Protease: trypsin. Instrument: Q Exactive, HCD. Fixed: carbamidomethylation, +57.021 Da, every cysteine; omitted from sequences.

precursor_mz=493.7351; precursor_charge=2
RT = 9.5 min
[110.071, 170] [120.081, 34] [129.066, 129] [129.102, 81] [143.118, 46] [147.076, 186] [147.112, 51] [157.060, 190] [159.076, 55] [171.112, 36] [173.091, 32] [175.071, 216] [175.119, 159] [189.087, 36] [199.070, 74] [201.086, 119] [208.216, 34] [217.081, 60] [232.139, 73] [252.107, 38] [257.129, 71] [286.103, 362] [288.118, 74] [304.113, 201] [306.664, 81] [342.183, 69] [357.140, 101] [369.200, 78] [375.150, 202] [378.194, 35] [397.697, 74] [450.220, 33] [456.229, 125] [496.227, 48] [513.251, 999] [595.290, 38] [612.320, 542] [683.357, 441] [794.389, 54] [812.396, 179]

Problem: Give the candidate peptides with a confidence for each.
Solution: SSEAVGSHGR (0.99)

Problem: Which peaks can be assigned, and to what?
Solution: 110.071 is immonium H; 143.118 is int. AV-CO; 147.076 is a2; 157.060 is b2-H2O; 171.112 is int. AV; 173.091 is int. EA-CO; 175.071 is b2; 175.119 is y1; 189.087 is int. SE-CO; 199.070 is int. SE-H2O; 201.086 is int. EA; 217.081 is int. SE; 232.139 is y2; 257.129 is y5²⁺; 286.103 is b3-H2O; 288.118 is int. SEA; 304.113 is b3; 306.664 is y6²⁺; 342.183 is y7²⁺; 357.140 is b4-H2O; 369.200 is y3; 375.150 is b4; 397.697 is y8-H2O²⁺; 450.220 is y9²⁺; 456.229 is y4; 496.227 is y5-NH3; 513.251 is y5; 595.290 is y6-NH3; 612.320 is y6; 683.357 is y7; 794.389 is y8-H2O; 812.396 is y8

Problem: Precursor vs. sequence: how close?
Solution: The expected m/z is 493.7361, making the error -2.1 ppm.

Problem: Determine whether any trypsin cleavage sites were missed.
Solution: None.

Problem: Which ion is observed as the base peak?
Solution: What appears at m/z 513.251 is y5, namely the last 5 residues (GSHGR), charge 1+.